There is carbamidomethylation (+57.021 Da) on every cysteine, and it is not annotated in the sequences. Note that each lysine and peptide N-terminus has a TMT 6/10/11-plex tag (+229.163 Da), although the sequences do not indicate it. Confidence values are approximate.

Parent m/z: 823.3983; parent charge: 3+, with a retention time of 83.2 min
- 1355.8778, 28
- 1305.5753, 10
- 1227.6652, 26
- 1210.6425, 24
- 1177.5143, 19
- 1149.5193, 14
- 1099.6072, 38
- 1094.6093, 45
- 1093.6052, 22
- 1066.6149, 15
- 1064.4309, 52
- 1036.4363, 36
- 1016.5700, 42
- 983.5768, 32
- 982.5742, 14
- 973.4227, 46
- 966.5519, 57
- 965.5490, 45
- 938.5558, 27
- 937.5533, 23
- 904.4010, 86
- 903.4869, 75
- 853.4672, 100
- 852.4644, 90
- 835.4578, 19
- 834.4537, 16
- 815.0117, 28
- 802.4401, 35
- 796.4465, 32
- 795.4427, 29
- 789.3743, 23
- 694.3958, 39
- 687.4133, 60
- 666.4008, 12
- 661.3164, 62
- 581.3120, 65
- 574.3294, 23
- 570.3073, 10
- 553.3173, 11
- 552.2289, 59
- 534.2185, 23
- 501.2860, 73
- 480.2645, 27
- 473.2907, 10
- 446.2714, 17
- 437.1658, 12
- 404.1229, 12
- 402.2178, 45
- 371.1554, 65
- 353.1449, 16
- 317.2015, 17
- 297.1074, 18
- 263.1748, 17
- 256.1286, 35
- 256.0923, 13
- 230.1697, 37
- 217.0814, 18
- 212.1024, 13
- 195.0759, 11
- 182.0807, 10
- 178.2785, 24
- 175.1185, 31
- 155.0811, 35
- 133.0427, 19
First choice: GDVCQDCIQM[+15.9949]ITDIQTAVR (0.99)
Molecular formula: C97[13C]4H171N28[15N]O36S3
Theoretical neutral mass: 2467.1708 Da
Mass error: +0.9 ppm
Bonds covered: 15 of 18
Order taken from the database: G1-D2, T16-V18
Ions assigned:
| m/z | ion |
|---|---|
| 133.04 | imm(C(cam)) |
| 175.12 | y1 |
| 230.17 | intact tag |
| 402.22 | b2 |
| 404.12 | int CQD |
| 446.27 | y4 |
| 473.29 | a3 |
| 501.29 | b3 |
| 574.33 | y5 |
| 661.32 | b4 |
| 687.41 | y6 |
| 789.37 | b5 |
| 802.44 | y7 |
| 903.49 | y8 |
| 904.40 | b6 |
| 1016.57 | y9 |
| 1036.44 | a7 |
| 1064.43 | b7 |
| 1099.61 | y10-CH4SO |
| 1149.52 | a8 |
| 1177.51 | b8 |
| 1227.67 | y11-CH4SO |
| 1305.58 | b9 |

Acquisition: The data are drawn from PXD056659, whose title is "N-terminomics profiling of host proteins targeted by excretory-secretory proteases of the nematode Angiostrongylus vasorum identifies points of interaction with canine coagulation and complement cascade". Species listed for the study: Canis lupus familiaris and Angiostrongylus vasorum. Sample conditions: material: serum; health: healthy; tmt channels: Angiostrongylus vasorum ESP-treated and PBS control, 5 dogs each; extract: post-polymer N-terminal peptides (TAILS). The peptides come from proteins digested with trypsin. The fragmentation method was HCD, and the measurements were made on Orbitrap Fusion Lumos.